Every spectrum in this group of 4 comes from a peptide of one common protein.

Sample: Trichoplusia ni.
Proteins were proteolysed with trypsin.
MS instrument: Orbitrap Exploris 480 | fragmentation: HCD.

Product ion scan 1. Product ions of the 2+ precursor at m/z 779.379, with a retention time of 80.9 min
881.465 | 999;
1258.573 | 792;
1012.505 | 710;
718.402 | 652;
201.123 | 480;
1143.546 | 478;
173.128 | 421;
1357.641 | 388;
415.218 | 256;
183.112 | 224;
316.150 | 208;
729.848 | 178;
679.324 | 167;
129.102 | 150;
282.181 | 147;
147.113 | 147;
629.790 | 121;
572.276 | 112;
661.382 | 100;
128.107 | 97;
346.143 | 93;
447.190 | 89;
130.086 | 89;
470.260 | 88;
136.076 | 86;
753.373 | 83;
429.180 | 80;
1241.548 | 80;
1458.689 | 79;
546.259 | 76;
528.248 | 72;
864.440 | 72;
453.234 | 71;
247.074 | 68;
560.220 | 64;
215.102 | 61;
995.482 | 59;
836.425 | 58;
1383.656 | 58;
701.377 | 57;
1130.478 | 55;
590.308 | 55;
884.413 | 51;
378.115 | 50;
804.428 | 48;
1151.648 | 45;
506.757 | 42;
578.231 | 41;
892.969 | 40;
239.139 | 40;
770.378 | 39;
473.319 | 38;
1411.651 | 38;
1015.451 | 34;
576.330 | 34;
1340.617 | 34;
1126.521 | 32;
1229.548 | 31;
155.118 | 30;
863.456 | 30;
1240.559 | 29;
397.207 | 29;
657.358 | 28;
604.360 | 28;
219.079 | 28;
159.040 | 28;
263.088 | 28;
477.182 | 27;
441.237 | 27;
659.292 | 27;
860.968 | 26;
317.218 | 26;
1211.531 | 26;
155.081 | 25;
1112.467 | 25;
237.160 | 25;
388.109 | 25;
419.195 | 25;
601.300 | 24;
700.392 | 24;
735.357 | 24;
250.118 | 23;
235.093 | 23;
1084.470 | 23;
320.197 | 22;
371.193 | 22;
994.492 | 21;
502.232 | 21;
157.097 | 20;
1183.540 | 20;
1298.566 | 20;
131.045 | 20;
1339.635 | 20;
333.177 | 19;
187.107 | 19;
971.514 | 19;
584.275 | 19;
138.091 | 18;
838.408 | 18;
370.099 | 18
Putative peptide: VTVDMMYGGMRGIK (prob. 99%)
Labelled peaks: 881.465 -> y8 | 1258.573 -> y11 | 1012.505 -> y9 | 718.402 -> y7 | 201.123 -> b2 | 1143.546 -> y10 | 173.128 -> a2 | 1357.641 -> y12 | 415.218 -> b4 | 183.112 -> b2-H2O | 316.150 -> internal-TVD | 729.848 -> y13++ | 679.324 -> y12++ | 129.102 -> y1-H2O | 282.181 -> b3-H2O | 147.113 -> y1 | 629.790 -> y11++ | 572.276 -> y10++ | 661.382 -> y6 | 346.143 -> internal-VDM | 447.190 -> internal-TVDM | 130.086 -> y1-NH3 | 136.076 -> imm Y | 1241.548 -> b11 | 1458.689 -> y13 | 546.259 -> b5 | 528.248 -> b5-H2O | 864.440 -> y8-NH3 | 247.074 -> internal-DM | 215.102 -> internal-VD | 995.482 -> y9-NH3 | 1383.656 -> a13 | 701.377 -> y7-NH3 | 378.115 -> internal-DMM | 506.757 -> y9++ | 770.378 -> precursor-H2O++ | 473.319 -> y4 | 1411.651 -> b13 | 1340.617 -> y12-NH3 | 1126.521 -> y10-NH3 | 1240.559 -> y11-H2O | 397.207 -> b4-H2O | 604.360 -> y5 | 219.079 -> internal-DM-CO | 263.088 -> internal-MM | 477.182 -> internal-VDMM | 441.237 -> y8++ | 659.292 -> b6-H2O | 317.218 -> y3 | 235.093 -> internal-MM-CO | 1298.566 -> b12 | 1339.635 -> y12-H2O | 187.107 -> internal-VD-CO

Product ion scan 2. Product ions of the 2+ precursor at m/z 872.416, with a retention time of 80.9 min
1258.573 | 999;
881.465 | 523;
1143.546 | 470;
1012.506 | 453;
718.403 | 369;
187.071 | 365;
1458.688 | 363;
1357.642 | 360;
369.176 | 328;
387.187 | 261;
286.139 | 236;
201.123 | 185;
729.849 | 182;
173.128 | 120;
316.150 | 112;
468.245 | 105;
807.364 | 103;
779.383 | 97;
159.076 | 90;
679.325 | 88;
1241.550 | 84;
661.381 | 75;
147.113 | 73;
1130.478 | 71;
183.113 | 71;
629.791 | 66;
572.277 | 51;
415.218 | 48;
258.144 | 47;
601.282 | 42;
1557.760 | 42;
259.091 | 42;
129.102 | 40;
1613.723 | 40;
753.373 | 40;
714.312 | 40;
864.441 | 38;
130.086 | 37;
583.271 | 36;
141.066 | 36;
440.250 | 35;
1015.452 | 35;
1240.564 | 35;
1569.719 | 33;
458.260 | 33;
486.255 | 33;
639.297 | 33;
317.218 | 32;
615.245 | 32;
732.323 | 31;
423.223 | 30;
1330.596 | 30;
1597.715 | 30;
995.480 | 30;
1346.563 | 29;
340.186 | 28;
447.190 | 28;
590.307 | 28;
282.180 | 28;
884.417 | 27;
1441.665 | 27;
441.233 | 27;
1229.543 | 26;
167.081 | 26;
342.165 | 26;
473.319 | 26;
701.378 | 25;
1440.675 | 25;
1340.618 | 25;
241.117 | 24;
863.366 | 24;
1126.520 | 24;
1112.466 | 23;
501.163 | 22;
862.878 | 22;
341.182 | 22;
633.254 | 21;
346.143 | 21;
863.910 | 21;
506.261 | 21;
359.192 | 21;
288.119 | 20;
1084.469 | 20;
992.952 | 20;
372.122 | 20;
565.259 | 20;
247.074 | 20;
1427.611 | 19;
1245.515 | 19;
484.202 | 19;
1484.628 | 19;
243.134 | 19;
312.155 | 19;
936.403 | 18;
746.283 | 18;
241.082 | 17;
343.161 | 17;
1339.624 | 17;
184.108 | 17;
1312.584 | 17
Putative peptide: GEVTVDMMYGGMRGIK (prob. 99%)
Labelled peaks: 1258.573 -> y11 | 881.465 -> y8 | 1143.546 -> y10 | 1012.506 -> y9 | 718.403 -> y7 | 187.071 -> b2 | 1458.688 -> y13 | 1357.642 -> y12 | 369.176 -> b4-H2O | 387.187 -> b4 | 286.139 -> b3 | 201.123 -> internal-VT | 729.849 -> y13++ | 173.128 -> internal-VT-CO | 316.150 -> internal-TVD | 468.245 -> b5-H2O | 779.383 -> y14++ | 159.076 -> a2 | 679.325 -> y12++ | 1241.550 -> y11-NH3 | 661.381 -> y6 | 147.113 -> y1 | 183.113 -> internal-VT-H2O | 629.791 -> y11++ | 572.277 -> y10++ | 415.218 -> internal-VTVD | 258.144 -> a3 | 601.282 -> b6 | 1557.760 -> y14 | 129.102 -> y1-H2O | 714.312 -> b13++ | 864.441 -> y8-NH3 | 130.086 -> y1-NH3 | 583.271 -> b6-H2O | 1240.564 -> y11-H2O | 1569.719 -> a15 | 458.260 -> a5 | 486.255 -> b5 | 317.218 -> y3 | 732.323 -> b7 | 1597.715 -> b15 | 995.480 -> y9-NH3 | 447.190 -> internal-TVDM | 1441.665 -> y13-NH3 | 441.233 -> y8++ | 473.319 -> y4 | 701.378 -> y7-NH3 | 1440.675 -> y13-H2O | 1340.618 -> y12-NH3 | 863.366 -> b8 | 1126.520 -> y10-NH3 | 346.143 -> internal-VDM | 359.192 -> a4 | 247.074 -> internal-DM | 1427.611 -> b13 | 1484.628 -> b14 | 1339.624 -> y12-H2O

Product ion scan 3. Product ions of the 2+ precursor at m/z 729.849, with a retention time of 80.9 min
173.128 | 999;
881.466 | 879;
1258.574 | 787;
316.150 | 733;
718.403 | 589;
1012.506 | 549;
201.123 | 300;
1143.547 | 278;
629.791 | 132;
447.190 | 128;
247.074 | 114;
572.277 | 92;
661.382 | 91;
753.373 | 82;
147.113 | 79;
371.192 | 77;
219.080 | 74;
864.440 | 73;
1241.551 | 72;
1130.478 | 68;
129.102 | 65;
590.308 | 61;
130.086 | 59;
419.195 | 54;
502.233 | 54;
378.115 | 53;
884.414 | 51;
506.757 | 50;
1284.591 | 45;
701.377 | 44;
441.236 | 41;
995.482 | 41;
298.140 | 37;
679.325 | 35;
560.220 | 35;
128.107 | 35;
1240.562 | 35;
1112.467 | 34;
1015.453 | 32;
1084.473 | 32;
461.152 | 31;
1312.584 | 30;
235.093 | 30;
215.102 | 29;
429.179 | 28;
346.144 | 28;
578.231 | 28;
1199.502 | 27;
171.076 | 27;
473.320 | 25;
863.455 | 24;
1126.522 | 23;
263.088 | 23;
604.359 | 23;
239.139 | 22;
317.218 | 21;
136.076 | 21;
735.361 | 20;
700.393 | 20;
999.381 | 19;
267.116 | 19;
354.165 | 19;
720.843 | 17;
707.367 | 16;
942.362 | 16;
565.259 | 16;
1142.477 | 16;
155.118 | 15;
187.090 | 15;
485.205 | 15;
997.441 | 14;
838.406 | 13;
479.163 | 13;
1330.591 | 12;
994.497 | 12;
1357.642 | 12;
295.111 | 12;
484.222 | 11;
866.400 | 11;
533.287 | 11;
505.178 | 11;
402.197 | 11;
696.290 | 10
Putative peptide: TVDMMYGGMRGIK (prob. 99%)
Labelled peaks: 173.128 -> a2 | 881.466 -> y8 | 1258.574 -> y11 | 316.150 -> b3 | 718.403 -> y7 | 1012.506 -> y9 | 201.123 -> b2 | 1143.547 -> y10 | 629.791 -> y11++ | 447.190 -> b4 | 247.074 -> internal-DM | 572.277 -> y10++ | 661.382 -> y6 | 147.113 -> y1 | 219.080 -> internal-DM-CO | 864.440 -> y8-NH3 | 1241.551 -> y11-NH3 | 129.102 -> y1-H2O | 130.086 -> y1-NH3 | 419.195 -> a4 | 378.115 -> internal-DMM | 506.757 -> y9++ | 1284.591 -> a12 | 701.377 -> y7-NH3 | 441.236 -> y8++ | 995.482 -> y9-NH3 | 298.140 -> b3-H2O | 679.325 -> y12++ | 560.220 -> b5-H2O | 1240.562 -> y11-H2O | 1312.584 -> b12 | 235.093 -> internal-MM-CO | 215.102 -> internal-VD | 429.179 -> b4-H2O | 346.144 -> internal-VDM | 578.231 -> b5 | 1199.502 -> b11 | 473.320 -> y4 | 1126.522 -> y10-NH3 | 263.088 -> internal-MM | 604.359 -> y5 | 317.218 -> y3 | 136.076 -> imm Y | 267.116 -> internal-MY-CO | 720.843 -> precursor-H2O++ | 1142.477 -> b10 | 1357.642 -> y12 | 295.111 -> internal-MY

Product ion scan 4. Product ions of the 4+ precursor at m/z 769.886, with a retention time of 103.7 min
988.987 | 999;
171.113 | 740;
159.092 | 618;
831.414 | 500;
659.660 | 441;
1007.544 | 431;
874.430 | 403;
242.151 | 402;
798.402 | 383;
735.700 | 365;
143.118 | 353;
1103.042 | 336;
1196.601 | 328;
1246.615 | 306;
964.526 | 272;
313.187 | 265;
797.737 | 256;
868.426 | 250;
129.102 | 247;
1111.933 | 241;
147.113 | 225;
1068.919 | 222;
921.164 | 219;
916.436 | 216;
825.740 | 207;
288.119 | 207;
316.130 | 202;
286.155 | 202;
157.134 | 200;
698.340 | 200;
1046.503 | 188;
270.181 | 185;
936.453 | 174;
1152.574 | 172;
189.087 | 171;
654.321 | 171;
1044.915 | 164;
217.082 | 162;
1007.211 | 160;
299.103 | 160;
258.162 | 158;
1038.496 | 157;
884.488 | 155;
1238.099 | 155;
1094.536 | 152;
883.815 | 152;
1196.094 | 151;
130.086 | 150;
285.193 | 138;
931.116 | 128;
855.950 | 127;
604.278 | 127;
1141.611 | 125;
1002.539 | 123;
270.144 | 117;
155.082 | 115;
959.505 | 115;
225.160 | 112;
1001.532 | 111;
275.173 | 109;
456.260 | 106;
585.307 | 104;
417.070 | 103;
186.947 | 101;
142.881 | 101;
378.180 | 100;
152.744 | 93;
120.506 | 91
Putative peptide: GLVWETSVLDPEEGIRFRGMSIPECQK (prob. 99%)
Labelled peaks: 988.987 -> y17++ | 171.113 -> b2 | 159.092 -> imm W | 831.414 -> y22+++ | 659.660 -> y17+++ | 874.430 -> y23+++ | 735.700 -> y19+++ | 143.118 -> a2 | 1103.042 -> y19++ | 1196.601 -> y21++ 13C | 1246.615 -> y22++ | 797.737 -> y21+++ | 129.102 -> y1-H2O | 147.113 -> y1 | 316.130 -> internal-WE | 286.155 -> internal-VW | 1046.503 -> y18++ | 270.181 -> b3 | 936.453 -> y24+++ | 1152.574 -> y20++ | 189.087 -> internal-TS | 258.162 -> internal-VW-CO | 1238.099 -> y22-NH3++ | 1094.536 -> y19-NH3++ | 1196.094 -> y21++ | 130.086 -> y1-NH3 | 604.278 -> y5 | 275.173 -> y2 | 456.260 -> b4 | 585.307 -> b5 | 378.180 -> y3

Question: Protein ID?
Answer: Citrate synthase (LOC113496076, A0A7E5VS57).

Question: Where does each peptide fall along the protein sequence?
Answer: GEVTVDMMYGGMRGIK (63-78), VTVDMMYGGMRGIK (65-78), TVDMMYGGMRGIK (66-78), GLVWETSVLDPEEGIRFRGMSIPECQK (79-105).

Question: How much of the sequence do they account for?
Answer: They cover 9% of the protein, 43 of its 465 residues.